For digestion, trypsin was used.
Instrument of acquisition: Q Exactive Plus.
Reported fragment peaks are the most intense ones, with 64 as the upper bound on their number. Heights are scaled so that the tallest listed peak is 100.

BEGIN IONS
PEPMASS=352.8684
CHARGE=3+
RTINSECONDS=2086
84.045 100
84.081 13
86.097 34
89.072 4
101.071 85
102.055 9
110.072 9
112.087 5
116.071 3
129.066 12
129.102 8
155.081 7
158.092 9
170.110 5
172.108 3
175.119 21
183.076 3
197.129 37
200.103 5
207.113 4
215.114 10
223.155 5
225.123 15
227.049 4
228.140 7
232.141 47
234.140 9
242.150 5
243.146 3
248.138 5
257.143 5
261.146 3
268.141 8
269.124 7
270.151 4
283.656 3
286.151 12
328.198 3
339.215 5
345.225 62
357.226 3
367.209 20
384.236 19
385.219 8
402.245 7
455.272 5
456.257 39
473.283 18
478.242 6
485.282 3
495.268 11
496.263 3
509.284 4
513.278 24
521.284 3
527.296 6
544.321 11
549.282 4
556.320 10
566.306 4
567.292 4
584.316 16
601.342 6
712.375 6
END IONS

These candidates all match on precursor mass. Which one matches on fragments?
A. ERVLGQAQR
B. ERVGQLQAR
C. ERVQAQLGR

ERVQAQLGR, candidate C. Matching the b and y ions to the spectrum gives 3 for A, 3 for B and 11 for C.

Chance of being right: 99%
Interpreted peaks: 175.12 -> y_1, 232.14 -> y_2, 345.23 -> y_3, 473.28 -> y_4, 544.32 -> y_5, 286.15 -> b_2, 385.22 -> b_3, 513.28 -> b_4, 257.14 -> b_4(2+), 584.32 -> b_5, 712.38 -> b_6, 158.09 -> y_1-NH3, 215.11 -> y_2-NH3, 328.20 -> y_3-NH3, 455.27 -> y_4-H2O, 456.26 -> y_4-NH3, 527.30 -> y_5-NH3, 268.14 -> b_2-H2O, 269.12 -> b_2-NH3, 367.21 -> b_3-H2O, 495.27 -> b_4-H2O, 248.14 -> b_4-H2O(2+), 566.31 -> b_5-H2O, 567.29 -> b_5-NH3, 283.66 -> b_5-H2O(2+), 102.06 -> a_1, 357.23 -> a_3, 485.28 -> a_4, 556.32 -> a_5, 172.11 -> internal-QA-CO, 200.10 -> internal-QA, 242.15 -> internal-QL, 384.24 -> internal-RVQ, 84.05 -> imm. E-H2O, 86.10 -> imm. L/I, 101.07 -> imm. Q, 112.09 -> imm. R-NH3